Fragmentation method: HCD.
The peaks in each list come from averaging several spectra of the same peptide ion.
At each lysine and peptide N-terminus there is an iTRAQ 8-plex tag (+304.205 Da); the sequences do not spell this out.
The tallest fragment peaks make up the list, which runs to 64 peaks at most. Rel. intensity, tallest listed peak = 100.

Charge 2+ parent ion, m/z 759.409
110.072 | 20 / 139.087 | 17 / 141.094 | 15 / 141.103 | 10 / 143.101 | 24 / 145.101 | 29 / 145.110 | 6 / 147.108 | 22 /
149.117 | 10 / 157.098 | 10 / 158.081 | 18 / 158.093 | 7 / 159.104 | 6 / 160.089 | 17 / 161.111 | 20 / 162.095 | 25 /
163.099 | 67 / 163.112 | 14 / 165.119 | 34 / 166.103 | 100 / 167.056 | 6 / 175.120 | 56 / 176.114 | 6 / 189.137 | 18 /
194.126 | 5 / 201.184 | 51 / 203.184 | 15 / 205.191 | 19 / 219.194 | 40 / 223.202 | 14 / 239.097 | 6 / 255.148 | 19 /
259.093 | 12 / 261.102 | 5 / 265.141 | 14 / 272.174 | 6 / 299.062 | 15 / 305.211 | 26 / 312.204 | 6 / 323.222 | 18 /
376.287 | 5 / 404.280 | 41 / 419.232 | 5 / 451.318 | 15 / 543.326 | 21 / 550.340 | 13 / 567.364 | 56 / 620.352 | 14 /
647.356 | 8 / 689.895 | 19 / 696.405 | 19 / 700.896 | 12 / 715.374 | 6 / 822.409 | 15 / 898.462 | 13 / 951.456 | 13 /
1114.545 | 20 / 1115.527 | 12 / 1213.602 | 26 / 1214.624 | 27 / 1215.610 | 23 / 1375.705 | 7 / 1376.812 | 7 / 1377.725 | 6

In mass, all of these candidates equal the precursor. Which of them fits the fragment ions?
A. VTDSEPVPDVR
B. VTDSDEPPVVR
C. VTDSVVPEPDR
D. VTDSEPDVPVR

(B)

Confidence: very strong
Interpreted peaks: [(158.093, "y(1)-NH3"), (175.120, "y(1)"), (305.211, "intact tag"), (376.287, "a(1)"), (404.280, "b(1)"), (550.340, "y(5)-NH3"), (567.364, "y(5)"), (620.352, "b(3)"), (696.405, "y(6)"), (822.409, "b(5)"), (898.462, "y(8)"), (951.456, "b(6)"), (1114.545, "y(10)")]